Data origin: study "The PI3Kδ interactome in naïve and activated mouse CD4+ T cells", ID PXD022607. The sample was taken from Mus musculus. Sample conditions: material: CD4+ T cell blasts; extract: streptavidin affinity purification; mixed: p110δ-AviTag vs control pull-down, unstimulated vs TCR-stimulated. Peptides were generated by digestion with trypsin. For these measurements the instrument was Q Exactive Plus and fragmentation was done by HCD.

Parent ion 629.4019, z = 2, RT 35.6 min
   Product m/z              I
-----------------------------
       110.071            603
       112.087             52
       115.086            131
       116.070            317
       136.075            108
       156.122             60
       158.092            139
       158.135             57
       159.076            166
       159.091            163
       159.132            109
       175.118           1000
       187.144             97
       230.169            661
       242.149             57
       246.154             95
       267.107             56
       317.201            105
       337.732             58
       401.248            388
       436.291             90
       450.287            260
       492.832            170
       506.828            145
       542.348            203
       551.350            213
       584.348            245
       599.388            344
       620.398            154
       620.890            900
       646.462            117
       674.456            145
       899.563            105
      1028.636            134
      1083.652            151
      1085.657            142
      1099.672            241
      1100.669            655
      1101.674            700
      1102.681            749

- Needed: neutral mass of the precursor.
  Multiplying (m/z − 1.00728) by 2 gives a neutral mass of 1256.789 Da.

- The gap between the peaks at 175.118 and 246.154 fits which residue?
  Observed 71.036, residue mass 71.037, matched to alanine (A).

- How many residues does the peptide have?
  7 residues in total.

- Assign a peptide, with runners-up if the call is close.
  [TMT6plex]-SK[TMT6plex]PQLAR [0.95]

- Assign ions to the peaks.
  175.118: y1, 246.154: y2, 584.348: y5, 317.201: b1, 674.456: b2, 899.563: b4, 450.287: b4++, 506.828: b5++, 542.348: b6++, 158.092: y1-NH3, 646.462: a2, 620.398: parent-H2O++, 620.890: parent-NH3++, 112.087: immonium R-NH3, 230.169: cleaved tag

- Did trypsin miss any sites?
  Zero.

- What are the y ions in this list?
  y1, y2 and y5.

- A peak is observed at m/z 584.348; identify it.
  That's y5 at m/z 584.348, in other words the last 5 residues (PQLAR), charge 1+.